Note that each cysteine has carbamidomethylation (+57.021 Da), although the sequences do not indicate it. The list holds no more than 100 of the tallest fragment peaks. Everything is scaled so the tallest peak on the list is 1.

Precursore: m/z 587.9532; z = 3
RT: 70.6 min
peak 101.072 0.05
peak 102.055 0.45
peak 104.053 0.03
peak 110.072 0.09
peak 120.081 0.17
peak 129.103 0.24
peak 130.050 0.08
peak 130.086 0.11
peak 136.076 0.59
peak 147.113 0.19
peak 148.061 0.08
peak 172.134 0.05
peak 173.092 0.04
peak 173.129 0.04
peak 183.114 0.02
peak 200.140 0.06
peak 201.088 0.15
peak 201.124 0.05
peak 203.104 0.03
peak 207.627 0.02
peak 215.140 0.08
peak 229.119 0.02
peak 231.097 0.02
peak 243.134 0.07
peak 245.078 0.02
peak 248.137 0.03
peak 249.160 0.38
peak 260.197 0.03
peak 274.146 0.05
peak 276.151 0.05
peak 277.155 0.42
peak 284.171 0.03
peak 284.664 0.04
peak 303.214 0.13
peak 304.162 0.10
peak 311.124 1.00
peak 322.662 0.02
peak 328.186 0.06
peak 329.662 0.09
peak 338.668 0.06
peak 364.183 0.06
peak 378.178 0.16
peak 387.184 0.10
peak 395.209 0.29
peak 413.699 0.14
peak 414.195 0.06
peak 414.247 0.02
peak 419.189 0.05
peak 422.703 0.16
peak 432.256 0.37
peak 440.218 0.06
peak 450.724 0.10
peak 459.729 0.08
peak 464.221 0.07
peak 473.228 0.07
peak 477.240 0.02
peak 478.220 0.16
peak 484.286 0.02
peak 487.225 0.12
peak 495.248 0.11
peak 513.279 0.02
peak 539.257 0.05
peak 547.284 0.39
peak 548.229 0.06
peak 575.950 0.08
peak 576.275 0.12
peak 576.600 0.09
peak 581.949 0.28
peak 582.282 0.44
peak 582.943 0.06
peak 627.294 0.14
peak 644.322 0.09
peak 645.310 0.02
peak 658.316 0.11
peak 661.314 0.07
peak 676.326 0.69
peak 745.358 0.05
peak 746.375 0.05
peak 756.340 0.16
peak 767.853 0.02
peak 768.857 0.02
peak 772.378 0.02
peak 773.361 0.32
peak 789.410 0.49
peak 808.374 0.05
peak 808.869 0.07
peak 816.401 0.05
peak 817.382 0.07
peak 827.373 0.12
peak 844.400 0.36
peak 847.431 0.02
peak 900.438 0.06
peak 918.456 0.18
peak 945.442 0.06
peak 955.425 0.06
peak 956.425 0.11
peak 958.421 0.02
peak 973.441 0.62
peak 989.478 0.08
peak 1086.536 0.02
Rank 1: QVREMEAELEDERK
Confidence: 0.99
Runners-up: none
Modifications: none
Mass error: +0.8 ppm
Intensity explained: 64%
Bonds covered: 10 of 13
Species: Homo sapiens
Stretches of unproven order: Q1-E4
Fragment ions: 101.072 a_1 | 102.055 immonium E | 104.053 immonium M | 129.103 y_1-H2O | 130.086 y_1-NH3 | 147.113 y_1 | 173.092 internal EA-CO | 200.140 a_2 | 201.088 internal EA | 207.627 y_3-H2O++ | 215.140 internal EL-CO | 243.134 internal EL | 245.078 internal ED | 248.137 b_4-H2O++ | 274.146 y_4++ | 303.214 y_2 | 322.662 b_5++ | 329.662 y_5-H2O++ | 338.668 y_5++ | 378.178 b_6-H2O++ | 387.184 b_6++ | 395.209 y_6++ | 413.699 b_7-H2O++ | 414.247 y_3-H2O | 422.703 b_7++ | 432.256 y_3 | 450.724 y_7-H2O++ | 459.729 y_7++ | 478.220 b_8-H2O++ | 487.225 b_8++ | 495.248 y_8++ | 513.279 b_4 | 547.284 y_4 | 581.949 parent-H2O+++ | 582.282 parent-NH3+++ | 627.294 b_5-NH3 | 644.322 b_5 | 658.316 y_5-H2O | 676.326 y_5 | 756.340 b_6-NH3 | 772.378 y_6-NH3 | 773.361 b_6 | 789.410 y_6 | 808.374 b_13++ | 808.869 b_13++ isotope | 816.401 a_7 | 827.373 b_7-NH3 | 844.400 b_7 | 900.438 y_7-H2O | 918.456 y_7 | 945.442 a_8 | 955.425 b_8-H2O | 973.441 b_8 | 1086.536 b_9

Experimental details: Biological source: Homo sapiens. Sample details: method: Q Exactive, LC-MS/MS. The proteins underwent trypsin digestion. Peptide fragmentation: HCD.